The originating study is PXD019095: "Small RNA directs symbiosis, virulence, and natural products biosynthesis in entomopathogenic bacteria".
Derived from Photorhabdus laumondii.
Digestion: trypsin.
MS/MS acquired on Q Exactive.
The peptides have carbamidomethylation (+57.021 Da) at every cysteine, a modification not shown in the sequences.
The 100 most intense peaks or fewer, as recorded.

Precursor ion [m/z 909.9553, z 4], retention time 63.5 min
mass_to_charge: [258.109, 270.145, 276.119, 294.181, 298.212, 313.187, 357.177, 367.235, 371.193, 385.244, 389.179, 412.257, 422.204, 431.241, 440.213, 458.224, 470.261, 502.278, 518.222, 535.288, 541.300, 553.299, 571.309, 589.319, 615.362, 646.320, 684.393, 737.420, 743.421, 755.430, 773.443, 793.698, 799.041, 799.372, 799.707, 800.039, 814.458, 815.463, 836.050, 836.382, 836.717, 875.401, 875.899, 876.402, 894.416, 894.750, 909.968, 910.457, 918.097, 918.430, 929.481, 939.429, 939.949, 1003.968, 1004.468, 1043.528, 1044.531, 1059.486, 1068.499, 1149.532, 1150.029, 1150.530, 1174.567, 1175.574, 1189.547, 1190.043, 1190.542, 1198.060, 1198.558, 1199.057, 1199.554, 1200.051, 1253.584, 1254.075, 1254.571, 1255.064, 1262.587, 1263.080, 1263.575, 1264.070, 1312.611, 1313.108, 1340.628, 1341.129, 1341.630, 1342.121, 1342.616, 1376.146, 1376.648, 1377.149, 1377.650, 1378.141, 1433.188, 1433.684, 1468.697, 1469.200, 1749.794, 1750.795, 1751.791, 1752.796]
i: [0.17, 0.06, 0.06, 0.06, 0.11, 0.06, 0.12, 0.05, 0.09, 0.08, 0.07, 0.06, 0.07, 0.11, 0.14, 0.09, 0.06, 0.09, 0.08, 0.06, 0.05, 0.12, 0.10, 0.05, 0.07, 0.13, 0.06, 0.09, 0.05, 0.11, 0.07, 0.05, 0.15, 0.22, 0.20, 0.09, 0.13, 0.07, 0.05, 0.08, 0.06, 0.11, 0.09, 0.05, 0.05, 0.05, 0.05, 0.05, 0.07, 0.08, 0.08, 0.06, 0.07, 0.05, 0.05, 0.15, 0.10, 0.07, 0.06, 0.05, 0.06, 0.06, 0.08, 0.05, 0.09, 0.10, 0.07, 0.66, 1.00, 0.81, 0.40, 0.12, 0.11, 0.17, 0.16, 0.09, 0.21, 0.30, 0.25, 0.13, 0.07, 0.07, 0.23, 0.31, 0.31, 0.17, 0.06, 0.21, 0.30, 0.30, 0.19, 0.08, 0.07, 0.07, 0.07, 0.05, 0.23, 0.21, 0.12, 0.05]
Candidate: TSSLSILAIAGVEPYQEKPGEEYMNDAQLAHFK 99%
Mods: none; Chemical formula: C162H250N40O53S; Monoisotopic mass: 3635.7818 Da; Precursor mass error: +2.8 ppm; Intensity explained: 83%; Protein: RNA polymerase-binding transcription factor DksA (dksA, A0A6L9JXM0); Residues: 9-41; Protein's organism: Photorhabdus laumondii; Observed mass: 3635.792 Da
Explained peaks: 258.109 b3-H2O, 276.119 b3, 294.181 y2, 298.212 ILA internal, 313.187 AQL internal, 357.177 AGVE internal, 371.193 b4-H2O, 385.244 SILA internal, 389.179 PYQ internal, 431.241 y3, 458.224 b5-H2O, 502.278 y4, 518.222 EPYQ internal, 571.309 b6-H2O, 589.319 b6, 615.362 y5, 646.320 PYQEK internal, 684.393 b7-H2O, 743.421 y6, 755.430 b8-H2O, 773.443 b8, 799.041 y20 3+, 799.372 y20 3+ M+1, 799.707 y20 3+ M+2, 800.039 y20 3+ M+3, 814.458 y7, 815.463 y7 M+1, 875.401 y15 2+, 875.899 y15 2+ M+1, 876.402 y15 2+ M+2, 929.481 y8, 1003.968 y17 2+, 1004.468 y17 2+ M+1, 1043.528 y9, 1044.531 y9 M+1, 1059.486 y18-NH3 2+, 1149.532 y19 2+, 1150.029 y19 2+ M+1, 1150.530 y19 2+ M+2, 1174.567 y10, 1175.574 y10 M+1, 1189.547 y20-NH3 2+, 1190.043 y20-NH3 2+ M+1, 1190.542 y20-NH3 2+ M+2, 1198.060 y20 2+, 1198.558 y20 2+ M+1, 1199.057 y20 2+ M+2, 1199.554 y20 2+ M+3, 1253.584 y21-H2O 2+, 1254.075 y21-H2O 2+ M+1, 1254.571 y21-H2O 2+ M+2, 1255.064 y21-H2O 2+ M+3, 1262.587 y21 2+, 1263.080 y21 2+ M+1, 1263.575 y21 2+ M+2, 1264.070 y21 2+ M+3, 1340.628 y23 2+, 1341.129 y23 2+ M+1, 1341.630 y23 2+ M+2, 1342.121 y23 2+ M+3, 1376.146 y24 2+, 1376.648 y24 2+ M+1, 1377.149 y24 2+ M+2, 1377.650 y24 2+ M+3, 1749.794 y15, 1750.795 y15 M+1, 1751.791 y15 M+2, 1752.796 y15 M+3